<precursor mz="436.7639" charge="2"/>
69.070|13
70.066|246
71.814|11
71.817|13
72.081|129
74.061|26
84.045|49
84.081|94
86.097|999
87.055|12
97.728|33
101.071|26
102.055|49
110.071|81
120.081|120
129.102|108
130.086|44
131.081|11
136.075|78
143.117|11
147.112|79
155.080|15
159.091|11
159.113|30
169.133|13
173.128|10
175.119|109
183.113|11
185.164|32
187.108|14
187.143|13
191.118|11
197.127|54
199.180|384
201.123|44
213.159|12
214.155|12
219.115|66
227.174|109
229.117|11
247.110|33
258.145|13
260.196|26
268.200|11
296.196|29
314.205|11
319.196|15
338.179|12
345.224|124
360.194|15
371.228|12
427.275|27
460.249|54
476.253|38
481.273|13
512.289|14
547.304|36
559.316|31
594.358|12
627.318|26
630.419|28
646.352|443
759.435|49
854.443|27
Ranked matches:
1) LLSVDGIR | confident, 99%
Modifications: none
Elemental formula: C38H69N11O12
Calculated mass: 871.5127 Da
Intensity explained: 60%
Backbone bonds with an ion: 6 of 7
Species: Mus musculus
Order not shown by the fragments: G6-I7
Fragment ions: 72.081 is V immonium, 86.097 is L/I immonium, 159.113 is SV-CO internal, 173.128 is LS-CO internal, 175.119 is y1, 183.113 is LS-H2O internal, 187.108 is SV internal, 199.180 is a2, 201.123 is LS internal, 227.174 is b2, 296.196 is b3-H2O, 314.205 is b3, 345.224 is y3, 460.249 is y4, 559.316 is y5, 646.352 is y6, 759.435 is y7

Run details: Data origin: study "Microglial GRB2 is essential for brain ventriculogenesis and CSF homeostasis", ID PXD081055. Sample organism: Mus musculus. Proteolytic enzyme: trypsin. Instrument used: Q Exactive Plus. Fragmentation used: HCD.